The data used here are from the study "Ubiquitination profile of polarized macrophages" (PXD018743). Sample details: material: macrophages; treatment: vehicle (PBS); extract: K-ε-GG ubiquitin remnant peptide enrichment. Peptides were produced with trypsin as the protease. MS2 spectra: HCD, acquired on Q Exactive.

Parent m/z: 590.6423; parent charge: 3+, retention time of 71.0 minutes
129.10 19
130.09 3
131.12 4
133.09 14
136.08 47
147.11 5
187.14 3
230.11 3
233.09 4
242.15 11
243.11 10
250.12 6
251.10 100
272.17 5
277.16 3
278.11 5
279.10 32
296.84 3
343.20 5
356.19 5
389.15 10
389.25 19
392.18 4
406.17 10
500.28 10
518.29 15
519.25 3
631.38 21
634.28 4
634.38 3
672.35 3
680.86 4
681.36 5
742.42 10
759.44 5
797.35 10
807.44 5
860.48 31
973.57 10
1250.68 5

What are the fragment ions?
a2 = 251.10, immonium Y = 136.08, b2 = 279.10, y6 = 860.48, y4 = 631.38, y2 = 389.25, y1-H2O = 129.10, y3 = 518.29, internal-IQ = 242.15, y3-H2O = 500.28, internal-QN = 243.11, y5-NH3 = 742.42, b6 = 797.35, y7 = 973.57, internal-QNY = 406.17, internal-NY-CO = 250.12, internal-LTQ = 343.20, y5 = 759.44, y10-NH3²⁺ = 681.36, internal-NY = 278.11, y9 = 1250.68, y1 = 147.11, internal-IQN = 356.19, b5 = 634.28, y10-H2O²⁺ = 680.86, b3 = 392.18, y1-NH3 = 130.09, internal-TQ = 230.11, internal-YI = 277.16

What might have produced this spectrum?
DYIQNYLTQLEK(gg)K
ID confidence: 99%
Alternatives: -

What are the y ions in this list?
y1, y2, y3, y4, y5, y6, y7 and y9.

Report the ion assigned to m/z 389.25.
mz=389.25; ion=y2; description=the last 2 residues (KK), charge 1+

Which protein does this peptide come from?
E3 ubiquitin-protein ligase RNF213 (Rnf213, E9Q555), residues 4098 to 4110.

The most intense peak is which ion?
The annotation at m/z 251.10 is a2, which stands for the first 2 residues (DY), charge 1+, minus CO.